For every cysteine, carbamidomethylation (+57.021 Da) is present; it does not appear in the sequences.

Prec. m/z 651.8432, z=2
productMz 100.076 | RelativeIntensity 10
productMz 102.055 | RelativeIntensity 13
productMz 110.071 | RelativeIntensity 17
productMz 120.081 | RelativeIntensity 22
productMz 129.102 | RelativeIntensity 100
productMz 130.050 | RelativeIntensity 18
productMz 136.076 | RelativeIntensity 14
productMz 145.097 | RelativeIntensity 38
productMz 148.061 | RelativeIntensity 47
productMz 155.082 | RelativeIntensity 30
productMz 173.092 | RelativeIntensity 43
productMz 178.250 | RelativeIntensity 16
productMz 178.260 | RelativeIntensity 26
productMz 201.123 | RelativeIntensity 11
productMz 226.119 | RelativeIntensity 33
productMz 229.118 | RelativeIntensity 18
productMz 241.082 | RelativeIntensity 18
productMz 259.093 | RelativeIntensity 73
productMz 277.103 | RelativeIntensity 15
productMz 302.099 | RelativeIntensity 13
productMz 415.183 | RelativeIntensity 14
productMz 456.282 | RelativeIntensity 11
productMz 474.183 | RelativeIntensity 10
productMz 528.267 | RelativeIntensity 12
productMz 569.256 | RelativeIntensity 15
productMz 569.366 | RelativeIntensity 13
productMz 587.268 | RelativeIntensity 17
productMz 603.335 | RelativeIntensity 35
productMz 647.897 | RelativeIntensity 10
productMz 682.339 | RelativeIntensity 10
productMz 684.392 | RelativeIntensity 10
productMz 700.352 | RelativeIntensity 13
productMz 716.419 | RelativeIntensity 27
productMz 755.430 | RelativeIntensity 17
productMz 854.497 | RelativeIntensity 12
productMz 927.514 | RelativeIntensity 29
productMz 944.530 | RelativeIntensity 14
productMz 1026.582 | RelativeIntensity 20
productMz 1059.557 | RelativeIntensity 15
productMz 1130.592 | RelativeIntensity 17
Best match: ATADDLIKVVEE [high]
Chemical formula: C56H95N13O22; Calculated monoisotopic mass: 1301.6715 Da; Explained intensity: 67%; Bond coverage: 9 of 11; From protein: DNA damage-binding protein 1 (DDB1, Q16531); Taxon: Homo sapiens; Neutral mass: 1301.672 Da; Residues whose order the peaks leave open: A1-T2, K8-V9
Fragment ions: 259.09 y2-18; 148.06 y1; 173.09 b2; 145.10 a2; 603.34 y5; 226.12 b3-18; 155.08 b2-18; 927.51 b9; 716.42 y6; 1026.58 b10; 229.12 internal-DL; 130.05 y1-18; 1130.59 y10; 587.27 b6; 1059.56 y9; 277.10 y2; 569.26 b6-18; 415.18 internal-ADDL; 944.53 y8; 102.06 E immonium; 700.35 b7; 302.10 internal-ADD; 201.12 internal-DL-28; 456.28 internal-KVVE; 682.34 b7-18; 474.18 b5

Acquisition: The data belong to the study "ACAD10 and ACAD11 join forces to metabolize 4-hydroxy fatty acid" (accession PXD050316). Source organism: Homo sapiens. The sample: material: cell lysate affinity pull-down; extract: anti-HA pull-down. The peptides come from proteins digested with Glu-C. Measured on Orbitrap Fusion Lumos (HCD).